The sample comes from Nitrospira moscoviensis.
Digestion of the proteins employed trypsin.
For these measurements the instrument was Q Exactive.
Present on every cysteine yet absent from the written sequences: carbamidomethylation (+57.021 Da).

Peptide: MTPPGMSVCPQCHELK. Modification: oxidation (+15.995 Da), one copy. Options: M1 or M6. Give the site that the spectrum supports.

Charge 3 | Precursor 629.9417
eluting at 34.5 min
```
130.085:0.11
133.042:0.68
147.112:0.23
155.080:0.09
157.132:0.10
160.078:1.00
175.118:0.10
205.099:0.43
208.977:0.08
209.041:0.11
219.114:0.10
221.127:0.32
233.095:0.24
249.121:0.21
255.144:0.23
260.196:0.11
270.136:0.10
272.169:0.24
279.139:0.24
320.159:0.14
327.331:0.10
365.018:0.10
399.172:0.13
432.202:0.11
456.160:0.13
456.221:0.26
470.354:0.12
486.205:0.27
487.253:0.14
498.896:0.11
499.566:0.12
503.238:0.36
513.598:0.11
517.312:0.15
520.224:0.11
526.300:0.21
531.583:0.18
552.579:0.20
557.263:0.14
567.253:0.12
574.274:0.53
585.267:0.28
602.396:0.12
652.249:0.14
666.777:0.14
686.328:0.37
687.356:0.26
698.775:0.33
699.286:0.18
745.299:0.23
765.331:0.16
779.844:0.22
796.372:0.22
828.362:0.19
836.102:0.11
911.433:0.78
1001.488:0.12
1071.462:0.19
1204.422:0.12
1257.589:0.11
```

Modified at M6: MTPPGM(ox)SVCPQCHELK. The ion evidence from b2 at 233.095, y13^2 at 779.844 and y14^2 at 828.362 matches a modified M6 and not a modification on M1.

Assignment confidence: secure, 99%
Fragment matches:
m/z 130.09: y1-17
m/z 133.04: immonium C(cam)
m/z 147.11: y1
m/z 205.10: a2
m/z 233.10: b2
m/z 255.14: y4-17^2
m/z 260.20: y2
m/z 456.22: y7^2
m/z 526.30: y4
m/z 552.58: y14^3
m/z 585.27: int(PPGM(ox)SV)
m/z 652.25: int(PQCHE)
m/z 686.33: y5
m/z 765.33: int(PQCHEL)
m/z 779.84: y13^2
m/z 796.37: y6-18
m/z 828.36: y14^2
m/z 911.43: y7
m/z 1071.46: y8
m/z 1257.59: y10